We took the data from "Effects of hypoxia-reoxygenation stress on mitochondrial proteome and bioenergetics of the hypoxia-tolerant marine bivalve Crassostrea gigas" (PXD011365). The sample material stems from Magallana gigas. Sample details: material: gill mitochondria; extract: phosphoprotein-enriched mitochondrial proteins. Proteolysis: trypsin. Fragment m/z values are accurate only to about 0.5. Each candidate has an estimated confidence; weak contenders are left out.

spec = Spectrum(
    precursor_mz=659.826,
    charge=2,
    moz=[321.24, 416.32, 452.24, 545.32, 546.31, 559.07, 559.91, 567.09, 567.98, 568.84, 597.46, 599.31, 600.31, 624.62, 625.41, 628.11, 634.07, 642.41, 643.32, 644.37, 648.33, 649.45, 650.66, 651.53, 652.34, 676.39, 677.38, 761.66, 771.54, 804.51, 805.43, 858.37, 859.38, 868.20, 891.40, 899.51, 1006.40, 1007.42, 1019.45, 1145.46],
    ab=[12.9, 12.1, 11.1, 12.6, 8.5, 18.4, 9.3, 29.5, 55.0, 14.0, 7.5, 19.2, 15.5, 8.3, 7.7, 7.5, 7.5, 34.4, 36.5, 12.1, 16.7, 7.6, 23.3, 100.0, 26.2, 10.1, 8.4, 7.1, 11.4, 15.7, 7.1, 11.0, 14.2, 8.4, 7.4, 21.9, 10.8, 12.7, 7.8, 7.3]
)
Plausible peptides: {"ALQDSQMELQR": 0.99}
Formula: C53H91N17O20S | Calculated mass: 1317.6347 Da | Matched intensity: 31% | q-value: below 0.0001 | Observed mass: 1317.637 Da | Order not shown by the fragments: L9-R11
Fragment annotation:
ion	m/z
y3	416.32
y4	545.32
y9++	567.98
y10++	624.62
b6	643.32
b6 iso1	644.37
prec-H2O++	650.66
y5	676.39
y6	804.51
y6 iso1	805.43
y7	891.40
y8	1006.40